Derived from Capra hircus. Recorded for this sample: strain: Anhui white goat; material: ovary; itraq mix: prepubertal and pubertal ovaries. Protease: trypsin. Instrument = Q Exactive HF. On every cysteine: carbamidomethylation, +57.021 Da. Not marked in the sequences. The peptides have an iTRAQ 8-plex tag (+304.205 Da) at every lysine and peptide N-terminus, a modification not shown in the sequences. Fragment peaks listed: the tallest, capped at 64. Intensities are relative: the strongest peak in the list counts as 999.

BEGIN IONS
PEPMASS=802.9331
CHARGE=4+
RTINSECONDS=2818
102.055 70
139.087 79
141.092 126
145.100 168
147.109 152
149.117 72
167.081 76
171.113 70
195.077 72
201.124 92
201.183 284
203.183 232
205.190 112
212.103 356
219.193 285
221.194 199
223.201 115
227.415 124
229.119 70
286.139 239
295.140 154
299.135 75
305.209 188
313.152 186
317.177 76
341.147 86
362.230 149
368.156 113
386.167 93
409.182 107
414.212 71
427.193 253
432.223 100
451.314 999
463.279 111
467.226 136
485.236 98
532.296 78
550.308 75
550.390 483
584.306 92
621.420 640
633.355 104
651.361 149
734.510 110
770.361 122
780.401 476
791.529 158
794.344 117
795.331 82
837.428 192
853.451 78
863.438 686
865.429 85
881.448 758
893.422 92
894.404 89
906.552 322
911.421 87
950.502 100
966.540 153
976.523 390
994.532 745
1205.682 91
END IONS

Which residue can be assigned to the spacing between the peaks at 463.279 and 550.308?
Subtraction gives 87.029, which matches the residue mass of serine (S) (87.032).

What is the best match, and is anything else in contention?
GTSTETIPNTNPSGGSVVADLN(+0.98)GLAVK [0.98]

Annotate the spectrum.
{"imm. E": 102.055, "VA internal": 171.113, "DL-CO internal": 201.124, "PN internal": 212.103, "DL internal": 229.119, "VAD internal": 286.139, "PNT-H2O internal": 295.140, "NPS internal": 299.135, "tag ion": 305.209, "PNT internal": 313.152, "b1": 362.230, "PSGGS internal": 386.167, "PNTN internal": 427.193, "y1": 451.314, "b2": 463.279, "PSGGSV internal": 485.236, "b3-H2O": 532.296, "b3": 550.308, "y2": 550.390, "y3": 621.420, "b4-H2O": 633.355, "b4": 651.361, "y4": 734.510, "b5": 780.401, "y5": 791.529, "a6": 853.451, "b6-H2O": 863.438, "b6": 881.448, "y6": 906.552, "a7": 966.540, "b7-H2O": 976.523, "b7": 994.532, "y9": 1205.682}